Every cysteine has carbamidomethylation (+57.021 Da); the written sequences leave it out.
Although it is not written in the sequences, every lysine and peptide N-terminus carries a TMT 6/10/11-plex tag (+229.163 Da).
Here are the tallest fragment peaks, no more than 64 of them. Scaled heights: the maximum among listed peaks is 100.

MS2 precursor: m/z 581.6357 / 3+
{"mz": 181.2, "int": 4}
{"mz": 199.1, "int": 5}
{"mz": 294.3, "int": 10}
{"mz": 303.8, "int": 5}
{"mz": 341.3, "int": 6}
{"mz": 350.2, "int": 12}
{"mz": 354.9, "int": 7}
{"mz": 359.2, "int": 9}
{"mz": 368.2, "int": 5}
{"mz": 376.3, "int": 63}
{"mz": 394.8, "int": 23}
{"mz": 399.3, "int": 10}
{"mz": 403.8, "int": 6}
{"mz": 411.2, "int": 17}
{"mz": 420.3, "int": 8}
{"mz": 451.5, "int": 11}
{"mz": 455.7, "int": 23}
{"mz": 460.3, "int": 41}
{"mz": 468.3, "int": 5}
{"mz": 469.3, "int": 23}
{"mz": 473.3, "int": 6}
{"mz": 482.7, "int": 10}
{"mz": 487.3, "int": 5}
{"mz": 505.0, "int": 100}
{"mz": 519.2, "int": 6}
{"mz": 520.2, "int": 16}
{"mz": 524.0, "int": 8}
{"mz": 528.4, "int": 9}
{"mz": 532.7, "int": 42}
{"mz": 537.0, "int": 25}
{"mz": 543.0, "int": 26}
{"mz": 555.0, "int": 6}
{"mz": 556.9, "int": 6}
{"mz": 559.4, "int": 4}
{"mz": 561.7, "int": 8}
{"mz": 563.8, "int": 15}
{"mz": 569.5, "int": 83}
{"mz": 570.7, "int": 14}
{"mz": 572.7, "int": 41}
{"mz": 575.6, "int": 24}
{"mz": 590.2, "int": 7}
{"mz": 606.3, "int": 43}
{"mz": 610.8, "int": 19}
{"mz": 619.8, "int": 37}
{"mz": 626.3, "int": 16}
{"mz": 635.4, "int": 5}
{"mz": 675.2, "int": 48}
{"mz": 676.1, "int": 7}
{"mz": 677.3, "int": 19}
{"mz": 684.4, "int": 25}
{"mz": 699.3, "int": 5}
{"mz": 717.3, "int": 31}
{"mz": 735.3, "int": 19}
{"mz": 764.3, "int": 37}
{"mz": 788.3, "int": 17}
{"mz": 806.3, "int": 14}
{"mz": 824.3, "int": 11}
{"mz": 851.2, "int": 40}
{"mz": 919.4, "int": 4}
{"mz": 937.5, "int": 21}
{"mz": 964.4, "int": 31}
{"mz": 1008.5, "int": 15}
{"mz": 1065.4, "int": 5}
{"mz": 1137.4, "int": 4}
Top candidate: S(ph)ASAPTLAETEK, 0.65 / SAS(ph)APTLAETEK, 0.35
Taxon: Homo sapiens
Neutral mass: 1741.885 Da
Matched peaks for the leading candidate:
303.8  y3++
359.2  y1-NH3
368.2  y4++
376.3  y1
420.3  b7-H3PO4++
455.7  b8-H3PO4++
460.3  y6++
468.3  b2
469.3  b7++
487.3  y2-H2O
505.0  b8++ or y2
520.2  b9-H3PO4++
559.4  y8++
569.5  b9++
570.7  b10-H3PO4++
575.6  prec-H2O+++
606.3  y3
610.8  b10-H2O++
619.8  b10++
626.3  b4
635.4  b11-H3PO4++
675.2  b11-H2O++
684.4  b11++
735.3  y4
788.3  y5-H2O
806.3  y5
824.3  b6
919.4  y6
937.5  b7
1008.5  b8
1137.4  b9

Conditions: Material from Homo sapiens was analysed. Nuclear/cytosolic fractionation; LysC/trypsin digestion, TMT labelling and pooling, Fe-NTA phosphopeptide enrichment, high-pH reversed-phase fractionation (6 fractions); nanoLC on Accucore150 C18, Orbitrap Fusion Lumos, SPS-MS3 TMT. Peptides were generated by digestion with trypsin. The measurements used Orbitrap Fusion Lumos as the mass spectrometer and CID for fragmentation. Fragments were measured at unit resolution, so match them within 0.5 m/z.